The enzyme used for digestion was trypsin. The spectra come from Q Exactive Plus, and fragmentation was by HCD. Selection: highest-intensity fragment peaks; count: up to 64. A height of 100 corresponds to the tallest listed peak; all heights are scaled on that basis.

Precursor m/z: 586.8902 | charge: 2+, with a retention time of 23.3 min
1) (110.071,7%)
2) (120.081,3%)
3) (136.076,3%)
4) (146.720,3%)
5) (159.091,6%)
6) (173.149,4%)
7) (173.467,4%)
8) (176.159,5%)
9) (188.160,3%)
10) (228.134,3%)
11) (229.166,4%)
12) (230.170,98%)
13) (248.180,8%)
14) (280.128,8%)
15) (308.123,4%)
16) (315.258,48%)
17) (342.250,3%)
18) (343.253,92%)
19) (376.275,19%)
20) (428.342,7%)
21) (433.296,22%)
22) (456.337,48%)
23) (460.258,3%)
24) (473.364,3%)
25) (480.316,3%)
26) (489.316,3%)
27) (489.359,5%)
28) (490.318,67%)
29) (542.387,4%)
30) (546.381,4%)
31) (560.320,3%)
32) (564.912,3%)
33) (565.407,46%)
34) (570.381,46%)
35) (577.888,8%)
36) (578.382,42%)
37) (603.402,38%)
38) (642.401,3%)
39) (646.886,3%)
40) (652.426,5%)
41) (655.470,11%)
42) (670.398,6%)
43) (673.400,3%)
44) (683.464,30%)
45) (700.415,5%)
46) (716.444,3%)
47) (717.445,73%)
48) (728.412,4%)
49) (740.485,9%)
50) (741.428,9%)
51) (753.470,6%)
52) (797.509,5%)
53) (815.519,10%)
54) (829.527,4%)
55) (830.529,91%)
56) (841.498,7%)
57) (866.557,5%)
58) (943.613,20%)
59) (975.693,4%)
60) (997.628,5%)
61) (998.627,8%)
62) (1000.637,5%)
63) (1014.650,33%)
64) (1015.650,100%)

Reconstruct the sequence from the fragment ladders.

The 2+ precursor at m/z 586.8902 corresponds to a neutral mass of 1171.766 Da.

y series, read from the C-terminus, beginning at water plus a proton (19.018):
y1 376.275: +357.257 = K(+229.16)
y2 433.296: +57.021 = G
y3 490.318: +57.022 = G
y4 603.402: +113.084 = L/I
y5 717.445: +114.043 = N
y6 830.529: +113.084 = L/I
From the last y ion to the intact peptide (MH+): 342.24 = L/I with the terminal +229.16

From the N-terminus, the b series, with one proton (1.007) as its origin:
b1 343.253: +342.246 = L/I with the terminal +229.16
b2 456.337: +113.084 = L/I
b3 570.381: +114.044 = N
b4 683.464: +113.083 = L/I
b5 740.485: +57.021 = G
b6 797.509: +57.024 = G
Step from the final b ion to the whole peptide (MH+ - H2O): 357.25 = K(+229.16)

The matching peptide is [+229.1629]-IINLGGK[+229.1629]; 1171.769 Da is its calculated mass. The ladders do not distinguish L from I.

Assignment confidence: 99%
Labelled peaks: 230.170 [intact tag] | 343.253 [b1] | 830.529 [y6] | 717.445 [y5] | 490.318 [y3] | 315.258 [a1] | 456.337 [b2] | 570.381 [b3] | 578.382 [p-NH3²⁺] | 603.402 [y4] | 683.464 [b4] | 433.296 [y2] | 376.275 [y1] | 655.470 [a4] | 740.485 [b5] | 577.888 [p-H2O²⁺] | 428.342 [a2] | 700.415 [y5-NH3] | 797.509 [b6] | 542.387 [a3] | 228.134 [IN internal]